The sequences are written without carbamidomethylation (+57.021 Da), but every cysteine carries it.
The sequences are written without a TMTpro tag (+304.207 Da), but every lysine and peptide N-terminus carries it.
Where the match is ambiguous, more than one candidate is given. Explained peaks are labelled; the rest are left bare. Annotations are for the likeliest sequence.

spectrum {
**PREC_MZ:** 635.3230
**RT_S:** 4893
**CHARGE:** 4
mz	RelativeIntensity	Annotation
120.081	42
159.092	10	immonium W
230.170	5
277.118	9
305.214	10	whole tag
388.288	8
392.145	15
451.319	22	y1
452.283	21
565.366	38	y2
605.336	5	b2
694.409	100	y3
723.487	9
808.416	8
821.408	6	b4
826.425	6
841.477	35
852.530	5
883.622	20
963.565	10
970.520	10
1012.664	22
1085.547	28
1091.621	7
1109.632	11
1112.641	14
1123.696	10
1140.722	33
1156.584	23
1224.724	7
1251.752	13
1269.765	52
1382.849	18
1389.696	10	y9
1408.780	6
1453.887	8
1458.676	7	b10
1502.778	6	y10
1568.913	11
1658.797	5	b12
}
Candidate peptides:
1. WNTDNTLGTEISWENK with a sodium ion in place of a proton (+21.982 Da); the site is not settled (0.90)
Observed mass: 2537.263 Da

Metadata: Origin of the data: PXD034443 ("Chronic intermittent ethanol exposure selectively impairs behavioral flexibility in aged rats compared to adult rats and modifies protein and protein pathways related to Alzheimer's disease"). Sample origin: Rattus norvegicus. Conditions of this sample: material: hippocampus; time: aged (70 weeks old at start); tmt mix: ethanol gavage and water gavage rats; fraction: 2. Proteins were digested with trypsin. Spectra from Q Exactive HF.